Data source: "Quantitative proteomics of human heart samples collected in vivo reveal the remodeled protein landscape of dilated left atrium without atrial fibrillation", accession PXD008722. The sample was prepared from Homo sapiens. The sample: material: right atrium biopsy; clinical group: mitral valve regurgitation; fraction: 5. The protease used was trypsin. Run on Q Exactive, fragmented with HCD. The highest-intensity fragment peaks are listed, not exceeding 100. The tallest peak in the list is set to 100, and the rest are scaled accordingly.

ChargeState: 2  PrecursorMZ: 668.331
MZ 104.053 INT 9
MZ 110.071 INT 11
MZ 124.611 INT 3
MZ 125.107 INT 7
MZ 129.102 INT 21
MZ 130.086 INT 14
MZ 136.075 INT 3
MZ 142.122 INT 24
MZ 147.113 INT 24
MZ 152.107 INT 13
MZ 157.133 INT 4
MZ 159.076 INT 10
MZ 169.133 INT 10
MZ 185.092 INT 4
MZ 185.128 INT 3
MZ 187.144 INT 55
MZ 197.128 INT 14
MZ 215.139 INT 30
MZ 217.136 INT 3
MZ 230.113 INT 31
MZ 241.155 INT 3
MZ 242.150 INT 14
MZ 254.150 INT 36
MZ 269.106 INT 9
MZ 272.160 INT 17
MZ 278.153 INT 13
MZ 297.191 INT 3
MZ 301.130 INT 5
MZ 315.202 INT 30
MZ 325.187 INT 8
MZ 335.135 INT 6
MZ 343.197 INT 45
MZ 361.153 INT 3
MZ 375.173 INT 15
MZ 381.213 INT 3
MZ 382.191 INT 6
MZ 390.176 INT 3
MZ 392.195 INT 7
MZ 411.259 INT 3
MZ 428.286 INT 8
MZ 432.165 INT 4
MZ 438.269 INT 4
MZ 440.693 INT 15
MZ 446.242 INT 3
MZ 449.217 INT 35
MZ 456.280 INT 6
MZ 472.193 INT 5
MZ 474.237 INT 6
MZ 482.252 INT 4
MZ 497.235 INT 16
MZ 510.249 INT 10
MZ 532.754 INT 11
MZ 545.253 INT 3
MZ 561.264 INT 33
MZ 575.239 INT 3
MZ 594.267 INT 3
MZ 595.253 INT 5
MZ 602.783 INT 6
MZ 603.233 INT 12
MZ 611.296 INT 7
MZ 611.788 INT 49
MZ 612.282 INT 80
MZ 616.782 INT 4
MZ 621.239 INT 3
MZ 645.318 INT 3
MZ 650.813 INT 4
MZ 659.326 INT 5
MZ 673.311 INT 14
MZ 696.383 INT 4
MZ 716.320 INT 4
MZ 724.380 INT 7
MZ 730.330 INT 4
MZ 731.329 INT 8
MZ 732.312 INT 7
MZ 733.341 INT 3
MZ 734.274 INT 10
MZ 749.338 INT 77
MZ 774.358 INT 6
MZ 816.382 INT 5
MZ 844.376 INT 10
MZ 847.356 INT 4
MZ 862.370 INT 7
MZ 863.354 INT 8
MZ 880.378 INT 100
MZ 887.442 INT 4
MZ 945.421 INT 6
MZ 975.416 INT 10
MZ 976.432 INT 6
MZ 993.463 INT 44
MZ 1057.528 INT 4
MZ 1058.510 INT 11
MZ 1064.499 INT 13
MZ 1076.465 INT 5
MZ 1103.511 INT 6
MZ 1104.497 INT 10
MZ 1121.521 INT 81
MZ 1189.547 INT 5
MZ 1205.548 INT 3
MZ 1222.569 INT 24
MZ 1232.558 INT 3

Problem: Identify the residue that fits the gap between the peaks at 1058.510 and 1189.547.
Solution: A gap of 131.037 fits methionine (M), residue mass 131.040.

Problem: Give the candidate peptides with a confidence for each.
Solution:
  LTGAIMHYGNMK	firm

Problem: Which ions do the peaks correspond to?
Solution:
104.053: M immonium
110.071: H immonium
129.102: y1-18
130.086: y1-17
136.075: Y immonium
147.113: y1
157.133: internal AI-28
159.076: internal TG
185.128: internal AI
187.144: a2
197.128: b2-18
215.139: b2
230.113: internal TGA
242.150: internal GAI
254.150: b3-18
269.106: internal MH
272.160: b3
278.153: y2
301.130: internal HY
315.202: a4
325.187: b4-18
335.135: internal YGN
343.197: b4
375.173: y6^2
382.191: internal IMH
392.195: y3
428.286: a5
438.269: b5-18
440.693: y7^2
449.217: y4
456.280: b5
472.193: internal HYGN
497.235: y8^2
532.754: y9^2
545.253: internal IMHY
561.264: y10^2
595.253: y5-17
602.783: y11-18^2
611.788: y11^2
612.282: y5
659.326: parent-18^2
696.383: a7
724.380: b7
732.312: y6-17
749.338: y6
863.354: y7-17
880.378: y7
887.442: b8
976.432: y8-17
993.463: y8
1058.510: b10
1064.499: y9
1104.497: y10-17
1121.521: y10
1189.547: b11
1205.548: y11-17
1222.569: y11

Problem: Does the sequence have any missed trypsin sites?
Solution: No missed cleavages.

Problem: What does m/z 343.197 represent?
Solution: The ion b4 gives the peak at m/z 343.197; it corresponds to the first 4 residues (LTGA), charge 1+.